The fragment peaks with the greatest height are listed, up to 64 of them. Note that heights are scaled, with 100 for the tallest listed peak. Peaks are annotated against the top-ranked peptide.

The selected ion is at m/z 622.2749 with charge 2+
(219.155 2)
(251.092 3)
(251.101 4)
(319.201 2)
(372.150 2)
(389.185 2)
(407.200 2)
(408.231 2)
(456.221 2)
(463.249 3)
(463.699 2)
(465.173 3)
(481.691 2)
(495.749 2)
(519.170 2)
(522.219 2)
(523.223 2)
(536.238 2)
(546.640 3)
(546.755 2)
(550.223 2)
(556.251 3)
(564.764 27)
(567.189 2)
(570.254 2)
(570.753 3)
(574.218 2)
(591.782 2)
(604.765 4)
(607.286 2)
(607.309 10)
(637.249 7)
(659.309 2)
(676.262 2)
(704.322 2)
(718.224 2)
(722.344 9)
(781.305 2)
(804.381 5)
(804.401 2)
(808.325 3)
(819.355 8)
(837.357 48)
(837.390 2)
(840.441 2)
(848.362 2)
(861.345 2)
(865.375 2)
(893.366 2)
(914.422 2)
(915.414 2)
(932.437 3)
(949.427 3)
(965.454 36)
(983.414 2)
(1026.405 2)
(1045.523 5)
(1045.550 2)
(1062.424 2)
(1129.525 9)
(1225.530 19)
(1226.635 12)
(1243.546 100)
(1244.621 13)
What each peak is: 1243.546: parent | 837.357: y9 | 965.454: y10 | 564.764: y11++ | 607.309: y7 | 722.344: y8 | 819.355: y9-H2O | 637.249: b5 | 251.101: a2 | 556.251: y11-NH3++ | 463.249: y5 | 781.305: b7 | 389.185: b3-H2O | 407.200: b3 | 522.219: b4 | 704.322: y8-H2O | 319.201: y3 | 1026.405: b10 | 676.262: b6-H2O
Proposed peptide: DYKDDGSGSTAK (very strong)
Formula: C50H78N14O23
Calculated mass: 1242.5364 Da
Error: -0.9 ppm
Share of listed intensity explained: 65%
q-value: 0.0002
From protein: Acetyltransferase component of pyruvate dehydrogenase complex (EDS130_LOCUS9348, A0A813Z1P9)
Neutral mass: 1242.535 Da

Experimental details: Sample organism: Adineta vaga. The sample: material: whole animal soluble protein extract. Enzyme: trypsin. Instrument | timsTOF Pro.